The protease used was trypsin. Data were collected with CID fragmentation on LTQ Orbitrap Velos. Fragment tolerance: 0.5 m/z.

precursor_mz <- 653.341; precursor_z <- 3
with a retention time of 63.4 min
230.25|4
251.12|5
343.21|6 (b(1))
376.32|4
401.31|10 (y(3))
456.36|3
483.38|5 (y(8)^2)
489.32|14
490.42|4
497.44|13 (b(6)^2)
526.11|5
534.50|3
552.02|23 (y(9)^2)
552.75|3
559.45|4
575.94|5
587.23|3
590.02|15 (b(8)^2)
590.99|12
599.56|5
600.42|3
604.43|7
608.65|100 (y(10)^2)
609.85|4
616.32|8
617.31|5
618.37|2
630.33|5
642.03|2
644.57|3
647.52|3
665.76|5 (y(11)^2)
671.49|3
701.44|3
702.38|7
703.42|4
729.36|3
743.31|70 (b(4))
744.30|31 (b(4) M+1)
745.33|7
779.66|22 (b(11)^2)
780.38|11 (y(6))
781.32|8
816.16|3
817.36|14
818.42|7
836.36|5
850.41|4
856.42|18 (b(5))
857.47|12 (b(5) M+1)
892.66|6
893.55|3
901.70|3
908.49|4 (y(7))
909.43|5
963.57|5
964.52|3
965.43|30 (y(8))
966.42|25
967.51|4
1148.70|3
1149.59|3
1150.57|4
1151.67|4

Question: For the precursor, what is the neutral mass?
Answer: Take the m/z, subtract 1.00728, multiply what remains by 3, and you get 1957.001 Da.

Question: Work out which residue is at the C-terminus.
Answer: Arginine (R).

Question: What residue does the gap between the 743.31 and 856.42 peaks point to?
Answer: Peak-to-peak difference 113.11; matches leucine or isoleucine (L/I), residue mass 113.08.

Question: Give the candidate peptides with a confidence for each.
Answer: [TMT6plex]-IC[Nethylmaleimide]GDIHGQYTDLLR
Reliability: 0.99